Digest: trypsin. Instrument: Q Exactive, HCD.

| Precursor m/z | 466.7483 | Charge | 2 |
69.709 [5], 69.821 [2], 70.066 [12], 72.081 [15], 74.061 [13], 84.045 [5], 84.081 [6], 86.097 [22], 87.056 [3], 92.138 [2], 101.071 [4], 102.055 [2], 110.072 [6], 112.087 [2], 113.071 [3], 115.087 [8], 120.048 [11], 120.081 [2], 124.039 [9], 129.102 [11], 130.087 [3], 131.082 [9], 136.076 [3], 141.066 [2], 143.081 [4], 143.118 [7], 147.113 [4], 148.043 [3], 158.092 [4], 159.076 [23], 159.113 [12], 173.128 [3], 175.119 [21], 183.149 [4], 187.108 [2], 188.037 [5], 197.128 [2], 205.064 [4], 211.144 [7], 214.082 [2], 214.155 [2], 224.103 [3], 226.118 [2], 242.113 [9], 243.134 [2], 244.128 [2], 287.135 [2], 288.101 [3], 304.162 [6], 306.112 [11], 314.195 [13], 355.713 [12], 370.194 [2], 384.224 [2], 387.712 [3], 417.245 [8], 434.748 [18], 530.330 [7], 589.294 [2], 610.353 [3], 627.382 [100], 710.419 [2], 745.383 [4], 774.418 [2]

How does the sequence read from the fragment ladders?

Neutral precursor mass: 931.482 Da, from m/z 466.7483 at charge 2+.

y ladder, starting at 19.018 for water plus a proton, read from the C-terminus:
y1 175.119: +156.101 = R
y2 304.162: +129.043 = E
y3 417.245: +113.083 = L/I
y4 530.330: +113.085 = L/I
y5 627.382: +97.052 = P
y6 774.418: +147.036 = M(+15.99)
What is left from the last y ion to MH+: 158.07 = tentatively A + S, or G + T, order unknown

b series | from N-terminus | start H+ (1.007):
b2 159.076: +158.069 = tentatively A + S, or G + T, order unknown
b3 306.112: +147.036 = M(+15.99)

Result: [158.069]M(ox)PLLER, incomplete where a mass is shown. Mass does not tell L from I, so L stands for either.

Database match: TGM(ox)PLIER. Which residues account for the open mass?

TG accounts for the 158.069 gap (calc. 158.069).
Whole peptide: calculated 931.480 Da, measured 931.482.

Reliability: 99%
Peak annotations: 627.382 y(5); 159.076 b(2); 86.097 immonium L/I; 175.119 y(1); 434.748 prec-CH4SO²⁺; 74.061 a(1); 314.195 y(5)²⁺; 70.066 immonium P; 355.713 y(6)-CH4SO²⁺; 306.112 b(3); 242.113 b(3)-CH4SO; 131.082 a(2); 417.245 y(3); 211.144 int. PL; 530.330 y(4); 304.162 y(2); 84.045 immonium E-H2O; 183.149 int. PL-CO; 205.064 int. GM(ox); 158.092 y(1)-NH3; 288.101 b(3)-H2O; 610.353 y(5)-NH3; 387.712 y(6)²⁺; 287.135 y(2)-NH3; 243.134 int. IE; 141.066 b(2)-H2O; 774.418 y(6); 710.419 y(6)-CH4SO; 102.055 immonium E; 112.087 immonium R-NH3